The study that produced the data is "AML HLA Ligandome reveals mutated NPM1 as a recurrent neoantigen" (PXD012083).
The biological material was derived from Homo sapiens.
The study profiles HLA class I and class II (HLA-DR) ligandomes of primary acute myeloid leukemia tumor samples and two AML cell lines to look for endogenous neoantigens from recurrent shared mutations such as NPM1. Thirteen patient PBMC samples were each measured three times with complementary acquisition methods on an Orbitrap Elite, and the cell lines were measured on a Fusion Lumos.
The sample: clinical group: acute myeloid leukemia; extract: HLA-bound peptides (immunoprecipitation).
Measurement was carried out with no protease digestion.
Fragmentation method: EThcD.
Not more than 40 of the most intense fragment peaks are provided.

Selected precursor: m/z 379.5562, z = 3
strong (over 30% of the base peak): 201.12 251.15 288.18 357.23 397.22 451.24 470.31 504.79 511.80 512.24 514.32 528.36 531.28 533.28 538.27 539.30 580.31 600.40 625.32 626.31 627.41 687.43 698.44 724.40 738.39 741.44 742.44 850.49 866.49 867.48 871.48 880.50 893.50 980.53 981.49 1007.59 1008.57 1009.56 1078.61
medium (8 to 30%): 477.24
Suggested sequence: NRYSSLKRL
Estimated probability: 0.99
Modifications: none
Chemical formula: C49H85N17O14
Error: +0.5 ppm
Protein match: Protein shisa-7 (SHISA7, A6NL88)
Protein positions: 317-325
Organism: Homo sapiens
Order taken from the database: N1-R2, S5-L6
Fragment matches:
| m/z | ion |
|---|---|
| 600.40 | z5 |
| 687.43 | z6 |
| 850.49 | z7 |
| 288.18 | c2 |
| 451.24 | c3 |
| 538.27 | c4 |
| 738.39 | c6 |
| 866.49 | c7 |
| 511.80 | c8²⁺ |